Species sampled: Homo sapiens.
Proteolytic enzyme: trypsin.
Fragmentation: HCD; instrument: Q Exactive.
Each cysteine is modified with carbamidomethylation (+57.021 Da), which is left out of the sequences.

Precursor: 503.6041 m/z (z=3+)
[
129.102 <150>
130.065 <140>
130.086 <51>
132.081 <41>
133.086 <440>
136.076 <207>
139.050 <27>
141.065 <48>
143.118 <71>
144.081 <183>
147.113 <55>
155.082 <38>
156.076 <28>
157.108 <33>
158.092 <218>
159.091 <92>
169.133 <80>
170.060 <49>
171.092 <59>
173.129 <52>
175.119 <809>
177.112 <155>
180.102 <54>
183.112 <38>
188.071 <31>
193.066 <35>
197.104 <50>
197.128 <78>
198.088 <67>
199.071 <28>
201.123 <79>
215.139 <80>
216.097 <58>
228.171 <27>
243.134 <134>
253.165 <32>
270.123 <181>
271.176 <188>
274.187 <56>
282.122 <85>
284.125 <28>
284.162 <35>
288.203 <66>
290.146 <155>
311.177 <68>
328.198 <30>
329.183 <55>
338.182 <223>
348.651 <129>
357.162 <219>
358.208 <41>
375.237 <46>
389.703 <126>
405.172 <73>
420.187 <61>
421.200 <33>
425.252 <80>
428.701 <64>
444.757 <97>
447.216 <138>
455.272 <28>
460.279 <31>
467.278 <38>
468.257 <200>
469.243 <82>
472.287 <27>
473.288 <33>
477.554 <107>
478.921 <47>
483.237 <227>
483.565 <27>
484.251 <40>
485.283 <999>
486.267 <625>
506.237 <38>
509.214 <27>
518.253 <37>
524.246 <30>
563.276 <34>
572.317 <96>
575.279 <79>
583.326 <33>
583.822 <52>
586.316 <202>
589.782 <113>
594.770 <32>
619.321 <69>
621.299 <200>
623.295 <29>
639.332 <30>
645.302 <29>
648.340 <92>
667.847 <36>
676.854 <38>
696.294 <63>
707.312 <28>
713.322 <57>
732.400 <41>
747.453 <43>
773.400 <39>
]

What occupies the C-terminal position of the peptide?
Residue: arginine (R).

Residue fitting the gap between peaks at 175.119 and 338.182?
Measured gap 163.063 versus residue mass 163.063: a match to tyrosine (Y).

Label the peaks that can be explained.
* 136.076 = Imm-Y
* 157.108 = y1-H2O
* 158.092 = y1-NH3
* 175.119 = y1
* 197.104 = b2-NH3
* 284.125 = PGE internal
* 338.182 = y2
* 444.757 = b7 2+
* 506.237 = b4
* 524.246 = y4
* 583.822 = y9 2+
* 586.316 = b10 2+
* 619.321 = b5
* 621.299 = y5
* 639.332 = y10-H2O 2+
* 648.340 = y10 2+
* 667.847 = b11 2+
* 732.400 = b6

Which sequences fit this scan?
GRQ[Deamidated]YLLRPGEYR (prob. 99%)

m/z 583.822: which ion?
At m/z 583.822 the ion is y9 2+, which denotes the last 9 residues (YLLRPGEYR), charge 2+.

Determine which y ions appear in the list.
y1, y2, y4, y5, y9 and y10.

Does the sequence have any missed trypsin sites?
The sequence shows 1: after R2.